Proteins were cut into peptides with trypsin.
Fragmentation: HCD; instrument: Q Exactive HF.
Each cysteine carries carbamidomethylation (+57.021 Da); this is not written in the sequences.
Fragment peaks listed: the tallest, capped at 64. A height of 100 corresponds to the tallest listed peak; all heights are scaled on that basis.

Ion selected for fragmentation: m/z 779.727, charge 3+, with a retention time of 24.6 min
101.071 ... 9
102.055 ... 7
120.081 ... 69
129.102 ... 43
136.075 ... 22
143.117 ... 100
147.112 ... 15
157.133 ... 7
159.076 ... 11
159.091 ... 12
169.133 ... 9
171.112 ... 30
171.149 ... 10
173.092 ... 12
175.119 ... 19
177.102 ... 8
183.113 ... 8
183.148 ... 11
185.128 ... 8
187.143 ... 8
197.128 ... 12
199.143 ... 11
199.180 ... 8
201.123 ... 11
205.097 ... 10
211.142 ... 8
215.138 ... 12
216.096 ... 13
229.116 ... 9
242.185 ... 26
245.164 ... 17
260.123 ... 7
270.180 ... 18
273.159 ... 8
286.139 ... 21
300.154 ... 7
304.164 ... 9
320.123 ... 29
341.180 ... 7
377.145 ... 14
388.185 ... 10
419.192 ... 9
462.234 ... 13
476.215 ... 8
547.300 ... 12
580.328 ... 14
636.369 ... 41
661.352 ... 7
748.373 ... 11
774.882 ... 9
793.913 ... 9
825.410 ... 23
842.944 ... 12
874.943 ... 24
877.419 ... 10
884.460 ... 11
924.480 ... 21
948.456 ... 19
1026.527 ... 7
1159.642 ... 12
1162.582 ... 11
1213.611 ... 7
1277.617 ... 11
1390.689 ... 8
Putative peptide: GIDGFVVTSALDTLAESNPM[Oxidation]RK (prob. 0.99)
Chemical formula: C100H165N27O35S
Monoisotopic mass: 2336.1682 Da
Explained intensity: 68%
Cleavages seen: 15 of 21
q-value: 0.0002
Stretches of unproven order: G1-I2, G4-F5, S9-A10, T13-L14, P19-R21
Marked peaks: 147.112: y(1), 547.300: y(4), 661.352: y(5), 748.373: y(6), 877.419: y(7), 948.456: y(8), 1162.582: y(10), 1277.617: y(11), 1390.689: y(12), 774.882: y(14)++, 825.410: y(15)++, 874.943: y(16)++, 924.480: y(17)++, 1026.527: y(19)++, 171.112: b(2), 286.139: b(3), 129.102: y(1)-H2O, 884.460: y(8)-CH4SO, 1213.611: y(11)-CH4SO, 842.944: y(16)-CH4SO++, 143.117: a(2), 157.133: internal-AL-CO, 159.076: internal-SA, 171.149: internal-VV-CO, 177.102: internal-GF-CO, 183.113: internal-VT-H2O, 185.128: internal-AL, 187.143: internal-TL-CO, 197.128: internal-TL-H2O, 199.143: internal-VV, 201.123: internal-VT, 205.097: internal-GF, 215.138: internal-TL, 229.116: internal-ID, 260.123: internal-TSA, 300.154: internal-ALD, 304.164: internal-GFV, 320.123: internal-DGF, 419.192: internal-DGFV, 102.055: immonium E, 120.081: immonium F